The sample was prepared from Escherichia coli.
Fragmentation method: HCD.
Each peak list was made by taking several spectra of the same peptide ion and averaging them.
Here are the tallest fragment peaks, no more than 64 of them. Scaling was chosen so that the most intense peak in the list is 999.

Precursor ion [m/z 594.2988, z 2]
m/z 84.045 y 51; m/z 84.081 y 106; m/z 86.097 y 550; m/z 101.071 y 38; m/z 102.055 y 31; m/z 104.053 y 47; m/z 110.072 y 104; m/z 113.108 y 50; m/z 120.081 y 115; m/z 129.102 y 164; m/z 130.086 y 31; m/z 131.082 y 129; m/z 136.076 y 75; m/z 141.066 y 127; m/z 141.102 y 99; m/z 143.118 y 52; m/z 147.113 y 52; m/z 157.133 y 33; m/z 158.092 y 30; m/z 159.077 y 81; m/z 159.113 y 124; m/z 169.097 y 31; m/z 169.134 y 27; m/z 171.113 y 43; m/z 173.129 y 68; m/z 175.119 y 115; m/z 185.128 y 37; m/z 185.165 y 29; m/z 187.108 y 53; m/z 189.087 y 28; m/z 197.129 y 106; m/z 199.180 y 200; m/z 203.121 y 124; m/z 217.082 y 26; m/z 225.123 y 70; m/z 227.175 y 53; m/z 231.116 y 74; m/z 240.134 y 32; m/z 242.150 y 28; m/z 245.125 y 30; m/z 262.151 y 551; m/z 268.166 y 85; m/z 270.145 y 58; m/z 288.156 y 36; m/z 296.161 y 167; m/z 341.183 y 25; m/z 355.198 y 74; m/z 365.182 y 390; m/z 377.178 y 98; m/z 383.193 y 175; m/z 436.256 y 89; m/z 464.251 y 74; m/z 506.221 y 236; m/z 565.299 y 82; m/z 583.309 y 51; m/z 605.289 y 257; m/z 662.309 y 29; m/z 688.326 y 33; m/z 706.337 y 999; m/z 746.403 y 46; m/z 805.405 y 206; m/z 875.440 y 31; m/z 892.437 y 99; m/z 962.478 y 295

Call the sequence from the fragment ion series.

The precursor, m/z 594.2988 with charge state 2+, has neutral mass 1186.583 Da.

y ions in order from the C-terminus, measured from water plus a proton (19.018):
y1 175.119: +156.101 = R
y2 262.151: +87.032 = S
y3 377.178: +115.027 = D
y4 506.221: +129.043 = E
y5 605.289: +99.068 = V
y6 706.337: +101.048 = T
y7 805.405: +99.068 = V
y8 892.437: +87.032 = S
Subtracting the last y ion from MH+: 295.15 = unidentified residues

b ladder from the N-terminus, baseline proton = 1.007:
b(n) 225.123: +224.116 = unidentified residues
b(n) 296.161: +71.038 = A
b(n) 383.193: +87.032 = S
b(n) 583.309: +200.116 = maybe L/I + S, or T + V; order not shown

The steps fix {224.116}ASVTVEDSR, where a mass stands for residues that they leave open.

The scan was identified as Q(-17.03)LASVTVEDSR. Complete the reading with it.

Q(-17.03)L weighs 224.116, for the gap of 224.116.
Whole peptide: calculated 1186.583 Da, measured 1186.583.

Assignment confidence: confident
Fragment assignments: 706.337 y6; 262.151 y2; 86.097 Imm-L/I; 365.182 b4-H2O; 605.289 y5; 506.221 y4; 805.405 y7; 383.193 b4; 296.161 b3; 131.082 int(AS-CO); 141.066 int(AS-H2O); 159.113 int(SV-CO); 175.119 y1; 197.129 a2; 892.437 y8; 377.178 y3; 268.166 a3; 565.299 b6-H2O; 159.077 int(AS); 355.198 a4; 464.251 b5-H2O; 225.123 b2; 270.145 int(SVT-H2O); 187.108 int(SV); 84.045 a1; 583.309 b6; 185.128 int(LA); 288.156 int(SVT); 157.133 int(LA-CO); 688.326 y6-H2O; 102.055 Imm-E; 169.097 int(SV-H2O); 245.125 y2-NH3; 158.092 y1-NH3